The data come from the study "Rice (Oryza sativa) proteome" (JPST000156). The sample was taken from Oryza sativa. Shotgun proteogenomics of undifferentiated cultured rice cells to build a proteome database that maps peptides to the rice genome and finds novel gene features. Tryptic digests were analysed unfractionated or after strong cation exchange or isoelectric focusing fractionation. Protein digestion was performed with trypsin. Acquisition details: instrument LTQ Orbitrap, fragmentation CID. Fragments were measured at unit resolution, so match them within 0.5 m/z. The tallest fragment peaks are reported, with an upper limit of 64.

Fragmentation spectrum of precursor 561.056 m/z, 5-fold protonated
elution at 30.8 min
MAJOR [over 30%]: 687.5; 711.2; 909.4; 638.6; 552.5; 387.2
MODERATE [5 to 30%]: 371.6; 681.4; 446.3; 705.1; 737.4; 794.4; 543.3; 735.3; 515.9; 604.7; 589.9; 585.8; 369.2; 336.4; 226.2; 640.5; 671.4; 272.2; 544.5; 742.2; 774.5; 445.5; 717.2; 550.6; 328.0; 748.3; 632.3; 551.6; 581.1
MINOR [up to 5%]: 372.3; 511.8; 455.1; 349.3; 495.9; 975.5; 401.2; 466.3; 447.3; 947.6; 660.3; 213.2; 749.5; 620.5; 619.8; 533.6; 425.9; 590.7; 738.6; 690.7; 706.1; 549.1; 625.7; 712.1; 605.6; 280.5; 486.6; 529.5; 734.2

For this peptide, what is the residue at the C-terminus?
Arginine, symbol R.

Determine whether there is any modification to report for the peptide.
Yes (carbamidomethylation on C3 and carbamidomethylation on C20).

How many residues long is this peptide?
The peptide has 24 residues.

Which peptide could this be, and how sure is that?
REC[+57.0215]PQAFTYAHDSPSLTHEC[+57.0215]AAPR
Probability: 98%

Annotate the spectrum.
272.2 = y2 | 336.4 = b5(2+) | 371.6 = b6(2+) | 446.3 = b3 | 447.3 = b3 M+1 | 543.3 = b4 | 544.5 = b4 M+1 | 604.7 = y16(3+) | 638.6 = y17(3+) | 671.4 = b5 | 681.4 = b11(2+) | 687.5 = y18(3+) | 711.2 = y19(3+) | 742.2 = b6